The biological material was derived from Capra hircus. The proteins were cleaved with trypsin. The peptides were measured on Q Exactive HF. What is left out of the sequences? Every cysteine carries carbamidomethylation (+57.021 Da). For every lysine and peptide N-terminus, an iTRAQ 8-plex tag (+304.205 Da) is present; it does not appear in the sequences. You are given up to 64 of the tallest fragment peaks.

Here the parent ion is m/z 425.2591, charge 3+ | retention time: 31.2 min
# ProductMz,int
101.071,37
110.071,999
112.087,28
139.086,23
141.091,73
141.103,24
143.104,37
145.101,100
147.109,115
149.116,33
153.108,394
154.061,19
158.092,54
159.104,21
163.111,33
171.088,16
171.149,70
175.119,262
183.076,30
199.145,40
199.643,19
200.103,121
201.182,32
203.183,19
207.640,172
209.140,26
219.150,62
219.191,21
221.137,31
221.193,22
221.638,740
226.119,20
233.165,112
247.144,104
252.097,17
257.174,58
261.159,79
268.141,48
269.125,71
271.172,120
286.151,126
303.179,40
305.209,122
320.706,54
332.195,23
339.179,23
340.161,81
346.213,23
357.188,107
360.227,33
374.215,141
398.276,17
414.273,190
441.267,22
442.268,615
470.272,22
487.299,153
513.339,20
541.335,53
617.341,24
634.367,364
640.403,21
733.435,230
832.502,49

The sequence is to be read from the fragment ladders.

Precursor at m/z 425.2591 and 3+, hence neutral mass 1272.755 Da.

y series from the C-terminal end, starting value H2O + H+ (19.018):
y1 175.119: +156.101 = R
y2 303.179: +128.060 = Q
y3 374.215: +71.036 = A
y4 487.299: +113.084 = L/I
y5 634.367: +147.068 = F
y6 733.435: +99.068 = V
y7 832.502: +99.067 = V
From the last y ion to the whole peptide (MH+): 441.26 = H with the terminal +304.21

The b ions, taken from the N-terminus, build up from a proton (1.007):
b1 442.268: +441.261 = H with the terminal +304.21
b2 541.335: +99.067 = V
b3 640.403: +99.068 = V

The matching sequence is HVVFIAQR, which has a calculated mass of 1272.761 Da. The masses do not tell L from I, so that choice is not read from the ladders.

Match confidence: 99%
Peak identities: [(101.071, "Q immonium"), (110.071, "H immonium"), (112.087, "R-NH3 immonium"), (158.092, "y1-NH3"), (171.149, "VV-CO internal"), (175.119, "y1"), (199.145, "VV internal"), (200.103, "AQ internal"), (219.150, "VF-CO internal"), (221.638, "b1^2+"), (233.165, "FI-CO internal"), (247.144, "VF internal"), (261.159, "FI internal"), (271.172, "b2^2+"), (286.151, "y2-NH3"), (303.179, "y2"), (320.706, "b3^2+"), (332.195, "FIA internal"), (346.213, "VVF internal"), (357.188, "y3-NH3"), (360.227, "VFI internal"), (374.215, "y3"), (414.273, "a1"), (442.268, "b1"), (470.272, "y4-NH3"), (487.299, "y4"), (513.339, "a2"), (541.335, "b2"), (617.341, "y5-NH3"), (634.367, "y5"), (640.403, "b3"), (733.435, "y6"), (832.502, "y7")]